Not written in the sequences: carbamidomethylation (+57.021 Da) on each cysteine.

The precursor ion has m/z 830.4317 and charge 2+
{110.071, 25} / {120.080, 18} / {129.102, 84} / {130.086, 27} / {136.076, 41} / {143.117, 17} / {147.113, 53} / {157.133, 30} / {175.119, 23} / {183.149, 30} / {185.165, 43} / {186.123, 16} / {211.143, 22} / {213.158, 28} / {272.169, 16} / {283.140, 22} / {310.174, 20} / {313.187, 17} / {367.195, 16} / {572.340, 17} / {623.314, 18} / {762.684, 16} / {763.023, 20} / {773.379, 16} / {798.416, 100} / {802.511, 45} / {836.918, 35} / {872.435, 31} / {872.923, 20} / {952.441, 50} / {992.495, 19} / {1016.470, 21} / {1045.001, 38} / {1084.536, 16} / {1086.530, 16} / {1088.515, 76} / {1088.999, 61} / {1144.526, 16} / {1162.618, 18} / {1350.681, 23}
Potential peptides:
- YYRAPEVILGMGYK - 90%
Monoisotopic mass: 1658.8490 Da
Mass error: -0.1 ppm
Intensity explained: 23%
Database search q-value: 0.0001
Explained peaks: 129.10 = y1-H2O | 147.11 = y1 | 136.08 = imm Y | 130.09 = y1-NH3 | 1350.68 = b12 | 310.17 = y2 | 1162.62 = b10 | 367.20 = y3

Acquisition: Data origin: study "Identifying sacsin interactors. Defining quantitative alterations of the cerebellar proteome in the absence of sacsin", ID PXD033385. The study's record names Homo sapiens and Mus musculus. Recorded for this sample: strain: C57BL/6; material: cerebellum; genotype: Sacs knockout; extract: whole tissue lysate (8 M urea); method: Orbitrap Exploris 480. Cleavage enzyme: trypsin. Fragmentation type: HCD.